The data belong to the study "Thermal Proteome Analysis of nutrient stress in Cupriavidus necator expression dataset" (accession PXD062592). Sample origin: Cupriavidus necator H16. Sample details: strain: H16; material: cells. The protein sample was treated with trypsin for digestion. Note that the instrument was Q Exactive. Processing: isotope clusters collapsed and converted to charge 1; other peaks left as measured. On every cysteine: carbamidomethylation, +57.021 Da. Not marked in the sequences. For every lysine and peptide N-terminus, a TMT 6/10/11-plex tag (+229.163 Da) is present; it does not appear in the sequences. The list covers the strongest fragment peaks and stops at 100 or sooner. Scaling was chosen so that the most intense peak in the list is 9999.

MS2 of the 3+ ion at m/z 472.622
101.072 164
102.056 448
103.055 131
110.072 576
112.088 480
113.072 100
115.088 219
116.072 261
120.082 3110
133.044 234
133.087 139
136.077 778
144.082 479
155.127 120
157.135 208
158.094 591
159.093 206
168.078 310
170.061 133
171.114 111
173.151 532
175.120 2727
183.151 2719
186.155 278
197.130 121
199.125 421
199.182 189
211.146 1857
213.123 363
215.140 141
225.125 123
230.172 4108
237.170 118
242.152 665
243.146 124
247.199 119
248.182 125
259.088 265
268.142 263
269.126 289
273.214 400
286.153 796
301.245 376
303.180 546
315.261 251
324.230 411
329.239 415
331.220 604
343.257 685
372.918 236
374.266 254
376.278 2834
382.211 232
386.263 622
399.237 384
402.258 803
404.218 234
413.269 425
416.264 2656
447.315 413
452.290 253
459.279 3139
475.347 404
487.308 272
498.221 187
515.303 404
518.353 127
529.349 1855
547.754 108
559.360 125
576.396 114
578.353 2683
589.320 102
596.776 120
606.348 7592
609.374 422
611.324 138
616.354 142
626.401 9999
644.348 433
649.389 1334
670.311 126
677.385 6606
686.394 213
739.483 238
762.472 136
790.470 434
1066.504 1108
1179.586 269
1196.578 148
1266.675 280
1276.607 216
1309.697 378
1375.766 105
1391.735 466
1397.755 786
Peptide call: TAGFALPIIQR
Est. probability: 99%
Chemical formula: C63[13C]4H111N16[15N]O16
Share of listed intensity explained: 73%
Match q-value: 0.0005
From protein: DEAD-box ATP-dependent RNA helicase RhpA (rhlE2, Q0K875)
Species: Cupriavidus necator
Stretches of unproven order: none
Labelled peaks: y1+ 175.120 | y2+ 303.180 | y3+ 416.264 | y4+ 529.349 | y5+ 626.401 | y6+ 739.483 | b1+ 331.220 | b2+ 402.258 | b3+ 459.279 | b4+ 606.348 | b5+ 677.385 | b6+ 790.470 | y1-NH3+ 158.094 | y2-NH3+ 286.153 | y3-NH3+ 399.237 | y5-NH3+ 609.374 | a2+ 374.266 | a4+ 578.353 | a5+ 649.389 | a6+ 762.472 | internal-LP-CO 183.151 | internal-LP 211.146 | internal-IQ 242.152 | internal-LPI 324.230 | internal-PIIQ 452.290 | imm. Q 101.072 | imm. R-NH3 112.088 | imm. F 120.082 | intact tag 230.172